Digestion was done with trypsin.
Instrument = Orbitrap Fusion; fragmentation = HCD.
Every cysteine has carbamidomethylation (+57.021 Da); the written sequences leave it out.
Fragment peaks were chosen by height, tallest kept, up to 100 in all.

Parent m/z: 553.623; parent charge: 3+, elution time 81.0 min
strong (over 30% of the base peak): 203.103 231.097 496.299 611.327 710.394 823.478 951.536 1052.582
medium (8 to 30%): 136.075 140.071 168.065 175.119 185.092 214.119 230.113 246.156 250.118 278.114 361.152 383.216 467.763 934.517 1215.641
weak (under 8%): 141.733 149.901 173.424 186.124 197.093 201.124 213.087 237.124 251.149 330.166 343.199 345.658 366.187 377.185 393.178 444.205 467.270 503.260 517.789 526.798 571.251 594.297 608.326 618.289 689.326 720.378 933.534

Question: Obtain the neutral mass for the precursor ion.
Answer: Applying (m/z − 1.00728) × 3 yields 1657.847 Da.

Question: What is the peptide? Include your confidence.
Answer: TEVNYTQLVDLHAR 0.99

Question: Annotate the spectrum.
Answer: y1 175.119 | y2 246.156 | y3 383.216 | y4 496.299 | y5 611.327 | y6 710.394 | y7 823.478 | y8 951.536 | y9 1052.582 | y9++ 526.798 | y10 1215.641 | y10++ 608.326 | b2 231.097 | b3 330.166 | b4 444.205 | y3-NH3 366.187 | y5-NH3 594.297 | y8-H2O 933.534 | y8-NH3 934.517 | y8-H2O++ 467.270 | y8-NH3++ 467.763 | y9-H2O++ 517.789 | b2-H2O 213.087 | a2 203.103 | int VN-CO 186.124 | int VN 214.119 | int TQ 230.113 | int NY-CO 250.118 | int LH 251.149 | int NY 278.114 | int TQL 343.199 | int VNY 377.185 | int YTQ 393.178 | Imm-Y 136.075

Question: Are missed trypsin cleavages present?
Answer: No missed sites.

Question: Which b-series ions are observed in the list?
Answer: b2, b3 and b4.

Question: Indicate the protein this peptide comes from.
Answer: Phospholipid hydroperoxide glutathione peroxidase GPX4 (GPX4, P36969), residues 76 to 89.

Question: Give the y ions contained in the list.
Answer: y1, y2, y3, y4, y5, y6, y7, y8, y9 and y10.